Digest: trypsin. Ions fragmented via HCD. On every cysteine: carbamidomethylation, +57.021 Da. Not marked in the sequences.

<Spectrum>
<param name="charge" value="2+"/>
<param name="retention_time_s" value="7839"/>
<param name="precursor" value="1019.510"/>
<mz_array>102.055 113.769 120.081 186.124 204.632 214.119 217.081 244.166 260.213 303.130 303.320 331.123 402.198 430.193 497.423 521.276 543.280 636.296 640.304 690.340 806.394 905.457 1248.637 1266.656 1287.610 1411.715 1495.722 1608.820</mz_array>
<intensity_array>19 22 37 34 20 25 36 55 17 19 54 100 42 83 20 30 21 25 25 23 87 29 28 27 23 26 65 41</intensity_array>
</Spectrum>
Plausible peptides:
- TDNVINDTFLVGLDSW(kyn)PK 0.90
Mods: oxidation to kynurenine on W16
Chemical formula: C91H140N22O31
Share of listed intensity explained: 76%
Bonds covered: 10 of 17
Observed mass: 2037.005 Da
Stretches of unproven order: T1-D2, N6-D7, T8-L10, G12-L13, S15-W16, P17-K18
Annotation:
- b3+, 331.123
- y7+, 806.394
- b4+, 430.193
- y13+, 1495.722
- y2+, 244.166
- a4+, 402.198
- y14+, 1608.820
- Imm-F, 120.081
- b2+, 217.081
- int(NV-CO), 186.124
- y4+, 521.276
- y8+, 905.457
- y11+, 1266.656
- b6-NH3+, 640.304
- int(NV), 214.119
- y5+, 636.296
- b5+, 543.280
- a3+, 303.130